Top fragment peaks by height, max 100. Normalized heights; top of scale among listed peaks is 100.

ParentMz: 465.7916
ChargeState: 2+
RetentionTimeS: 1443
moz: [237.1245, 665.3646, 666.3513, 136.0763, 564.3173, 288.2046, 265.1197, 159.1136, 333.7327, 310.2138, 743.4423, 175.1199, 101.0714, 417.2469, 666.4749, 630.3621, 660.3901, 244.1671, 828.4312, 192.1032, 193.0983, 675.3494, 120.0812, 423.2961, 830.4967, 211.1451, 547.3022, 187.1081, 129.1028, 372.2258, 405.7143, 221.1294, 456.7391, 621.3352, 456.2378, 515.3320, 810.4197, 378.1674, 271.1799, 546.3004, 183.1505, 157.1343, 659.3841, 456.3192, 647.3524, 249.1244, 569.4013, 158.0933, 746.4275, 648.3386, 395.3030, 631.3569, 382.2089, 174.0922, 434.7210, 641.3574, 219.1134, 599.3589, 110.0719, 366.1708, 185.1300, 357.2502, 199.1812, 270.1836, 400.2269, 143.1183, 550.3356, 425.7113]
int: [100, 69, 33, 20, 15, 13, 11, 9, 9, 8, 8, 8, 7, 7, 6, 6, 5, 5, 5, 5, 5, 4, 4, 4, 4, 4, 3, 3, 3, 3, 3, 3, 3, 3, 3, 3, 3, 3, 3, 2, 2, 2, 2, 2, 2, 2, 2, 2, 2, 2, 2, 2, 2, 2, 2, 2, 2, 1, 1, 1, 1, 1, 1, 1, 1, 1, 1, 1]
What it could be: {"TYPLVLPK": 0.98}
Calculated mass: 929.5586 Da
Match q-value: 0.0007
Protein: Phosphoglucomutase (DEACI_2489, A0A8S0X5N7)
Precursor neutral mass: 929.569 Da
Fragment ions: 129.10 is y1-H2O, 136.08 is imm(Y), 237.12 is a2, 244.17 is y2, 265.12 is b2, 310.21 is int(PLV), 333.73 is y6++, 357.25 is y3, 423.30 is int(PLVL), 456.32 is y4, 569.40 is y5
Further peaks fit a co-eluting peptide: TYTFELR (2+, m/z 465.24): 175.12 is y1, 288.20 is y2, 417.25 is y3, 564.32 is y4, 665.36 is y5, 828.43 is y6

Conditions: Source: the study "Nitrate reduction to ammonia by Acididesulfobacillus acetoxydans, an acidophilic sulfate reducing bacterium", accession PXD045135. Taxonomy: Acididesulfobacillus acetoxydans. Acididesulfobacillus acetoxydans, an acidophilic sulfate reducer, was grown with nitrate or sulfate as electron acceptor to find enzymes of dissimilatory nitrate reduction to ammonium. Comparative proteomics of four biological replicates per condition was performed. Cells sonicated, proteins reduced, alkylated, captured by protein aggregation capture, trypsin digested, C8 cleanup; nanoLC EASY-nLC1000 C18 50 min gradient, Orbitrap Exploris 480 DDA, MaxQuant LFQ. The sample: strain: DSM 29876; material: cells; medium: anoxic basal medium with glycerol and yeast extract; time: mid-exponential phase; treatment: nitrate as electron acceptor (20 mM nitrate). Enzyme: trypsin. Fragmentation was carried out by HCD, with Orbitrap Exploris 480 as the instrument.